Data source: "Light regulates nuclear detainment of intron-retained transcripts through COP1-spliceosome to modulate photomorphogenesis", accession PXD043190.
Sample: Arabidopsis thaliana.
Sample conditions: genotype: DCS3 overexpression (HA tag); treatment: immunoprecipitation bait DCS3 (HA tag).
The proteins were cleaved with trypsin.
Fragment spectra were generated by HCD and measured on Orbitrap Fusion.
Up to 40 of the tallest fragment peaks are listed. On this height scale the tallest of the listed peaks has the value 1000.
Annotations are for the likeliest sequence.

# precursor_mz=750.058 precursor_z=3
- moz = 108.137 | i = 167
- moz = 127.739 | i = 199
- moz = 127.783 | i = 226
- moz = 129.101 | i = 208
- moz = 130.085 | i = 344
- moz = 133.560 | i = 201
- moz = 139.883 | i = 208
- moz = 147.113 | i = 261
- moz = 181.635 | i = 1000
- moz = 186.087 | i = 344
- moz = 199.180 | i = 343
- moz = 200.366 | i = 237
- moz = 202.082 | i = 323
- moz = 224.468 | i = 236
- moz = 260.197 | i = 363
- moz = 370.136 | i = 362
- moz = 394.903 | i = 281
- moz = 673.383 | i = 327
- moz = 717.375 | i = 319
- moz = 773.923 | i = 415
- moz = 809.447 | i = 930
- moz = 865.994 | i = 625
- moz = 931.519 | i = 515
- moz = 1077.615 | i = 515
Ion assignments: {"y1+ +K": 147.113, "y2+ +I": 260.197, "y6+": 673.383, "y12++": 717.375, "y13++ +I": 773.923, "y14++ +A": 809.447, "y15++ +L": 865.994, "y16++ +M": 931.519, "b2+ +SN": 202.082, "y1-H2O+": 129.101, "y1-NH3+": 130.085, "b4-NH3+": 370.136, "int(GQ)": 186.087}
Putative peptide: SNGQMLAINEIFEKNPTTIK
Chance of being right: 90%
Mods: none | Formula: C98H162N26O32S | Calculated monoisotopic mass: 2247.1569 Da